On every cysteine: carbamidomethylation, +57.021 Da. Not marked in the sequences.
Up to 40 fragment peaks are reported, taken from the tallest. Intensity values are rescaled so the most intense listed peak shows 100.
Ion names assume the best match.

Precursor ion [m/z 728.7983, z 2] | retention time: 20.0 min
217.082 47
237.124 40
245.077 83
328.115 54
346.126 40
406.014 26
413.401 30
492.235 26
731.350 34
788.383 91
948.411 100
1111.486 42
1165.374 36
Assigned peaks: y(4) 492.235 | y(7) 731.350 | y(8) 788.383 | y(9) 948.411 | y(10) 1111.486 | b(2) 245.077 | b(3) 346.126 | b(3)-H2O 328.115 | a(2) 217.082
Candidates:
- DETYCGPAAESEK 0.99
Modified residues: only the fixed ones; Molecular formula: C59H89N15O26S; Mass error: -0.2 ppm; Cleavages seen: 6 of 12; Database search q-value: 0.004; Protein match: Carboxypeptidase B (CPB1, P15086); Residues: 269-281; Species: Homo sapiens; Observed mass: 1455.582 Da; Peptide ends: one end was not made by the enzyme; Stretches of unproven order: D1-E2, P7-A9, E10-K13

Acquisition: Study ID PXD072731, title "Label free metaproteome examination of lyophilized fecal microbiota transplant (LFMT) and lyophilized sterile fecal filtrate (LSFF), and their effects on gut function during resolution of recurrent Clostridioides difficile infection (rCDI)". This one is from Homo sapiens. The protease here was trypsin. Peptides were fragmented with HCD and the spectra were recorded on Orbitrap Exploris 480.